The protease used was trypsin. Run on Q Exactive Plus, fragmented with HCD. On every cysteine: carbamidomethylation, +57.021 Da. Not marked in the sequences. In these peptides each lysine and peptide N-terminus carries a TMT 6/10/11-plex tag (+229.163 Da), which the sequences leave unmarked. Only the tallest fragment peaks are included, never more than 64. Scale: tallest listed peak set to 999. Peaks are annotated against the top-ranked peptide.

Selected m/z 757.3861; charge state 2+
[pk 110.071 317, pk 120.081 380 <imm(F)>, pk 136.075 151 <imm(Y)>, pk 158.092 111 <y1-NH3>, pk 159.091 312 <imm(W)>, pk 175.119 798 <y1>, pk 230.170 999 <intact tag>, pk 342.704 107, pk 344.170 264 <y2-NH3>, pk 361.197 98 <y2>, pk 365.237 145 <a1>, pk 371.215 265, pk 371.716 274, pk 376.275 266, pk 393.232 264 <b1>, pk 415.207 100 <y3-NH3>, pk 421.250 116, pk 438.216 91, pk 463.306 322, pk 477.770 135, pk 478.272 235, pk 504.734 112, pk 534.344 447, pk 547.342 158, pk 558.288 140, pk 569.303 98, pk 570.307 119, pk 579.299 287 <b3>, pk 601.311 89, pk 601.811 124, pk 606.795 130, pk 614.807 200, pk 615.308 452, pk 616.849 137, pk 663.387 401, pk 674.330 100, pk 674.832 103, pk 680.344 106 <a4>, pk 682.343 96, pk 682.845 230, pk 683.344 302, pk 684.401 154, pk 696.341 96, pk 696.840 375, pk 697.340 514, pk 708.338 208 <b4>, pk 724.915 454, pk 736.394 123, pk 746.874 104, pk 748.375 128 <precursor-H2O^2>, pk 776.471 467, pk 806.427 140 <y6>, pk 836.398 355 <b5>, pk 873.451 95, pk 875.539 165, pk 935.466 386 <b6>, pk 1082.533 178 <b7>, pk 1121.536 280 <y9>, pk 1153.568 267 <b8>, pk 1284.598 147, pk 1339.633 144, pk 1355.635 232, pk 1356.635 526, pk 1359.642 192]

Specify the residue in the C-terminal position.
R (arginine).

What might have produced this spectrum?
- YGEEQVFAWR (very high)
Further peaks fit a co-eluting peptide: GLFHGVNCNYVLEASK, charge 3, m/z 756.07; its peaks: y1 376.275, y2 463.306, y3 534.344, b3 547.342, y4 663.387, b4 684.401, y5 776.471, y6 875.539